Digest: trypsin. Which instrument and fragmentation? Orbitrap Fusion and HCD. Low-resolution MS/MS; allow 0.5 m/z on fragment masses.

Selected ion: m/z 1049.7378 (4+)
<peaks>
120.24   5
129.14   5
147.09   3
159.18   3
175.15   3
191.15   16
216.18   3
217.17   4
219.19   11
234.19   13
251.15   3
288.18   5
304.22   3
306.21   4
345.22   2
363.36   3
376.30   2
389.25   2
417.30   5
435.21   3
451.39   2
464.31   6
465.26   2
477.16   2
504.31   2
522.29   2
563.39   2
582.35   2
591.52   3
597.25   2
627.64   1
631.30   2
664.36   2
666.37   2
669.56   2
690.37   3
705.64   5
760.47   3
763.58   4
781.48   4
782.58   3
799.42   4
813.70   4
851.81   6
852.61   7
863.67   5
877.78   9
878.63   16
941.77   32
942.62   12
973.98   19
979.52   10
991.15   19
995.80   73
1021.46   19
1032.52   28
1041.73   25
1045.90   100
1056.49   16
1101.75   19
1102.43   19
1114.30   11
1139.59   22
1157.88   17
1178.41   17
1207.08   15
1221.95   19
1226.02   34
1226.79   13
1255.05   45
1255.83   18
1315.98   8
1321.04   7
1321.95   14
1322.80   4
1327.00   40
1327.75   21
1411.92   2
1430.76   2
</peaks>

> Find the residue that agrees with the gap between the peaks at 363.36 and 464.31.
Subtraction gives 100.95, which matches the residue mass of threonine (T) (101.05).

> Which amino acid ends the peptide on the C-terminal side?
Lysine [K].

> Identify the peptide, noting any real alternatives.
AFSESGSDLHMVINHEQSSVTNTGEEVEFRDVTVTESK (confident)

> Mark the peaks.
- y1, 147.09
- y2, 234.19
- y3, 363.36
- y4, 464.31
- y5, 563.39
- y6, 664.36
- y7, 763.58
- y8, 878.63
- y10^2+, 591.52
- y18^2+, 1021.46
- y20^2+, 1114.30
- y21^2+, 1157.88
- y22^2+, 1221.95
- y25^2+, 1411.92
- y26^3+, 979.52
- y29^3+, 1101.75
- y33^3+, 1226.02
- y34^3+, 1255.05
- y36^3+, 1327.00
- b2, 219.19
- b3, 306.21
- b4, 435.21
- b5, 522.29
- b7, 666.37
- b8, 781.48
- b16^2+, 877.78
- b32^3+, 1178.41
- b36^3+, 1321.95
- y1-H2O, 129.14
- y2-H2O, 216.18
- y2-NH3, 217.17
- y3-H2O, 345.22
- b3-H2O, 288.18
- b4-H2O, 417.30
- a2, 191.15
- y25^3+ or b17^2+, 941.77
- imm. F, 120.24
- y4 M+1, 465.26

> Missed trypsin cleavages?
1 found, after R30.

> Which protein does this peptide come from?
Rho GTPase-activating protein 11A (Arhgap11a, Q80Y19), residues 598 to 635.

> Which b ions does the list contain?
b2, b3, b4, b5, b7, b8, b16, b32 and b36.

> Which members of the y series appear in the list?
y1, y2, y3, y4, y5, y6, y7, y8, y10, y18, y20, y21, y22, y25, y26, y29, y33, y34 and y36.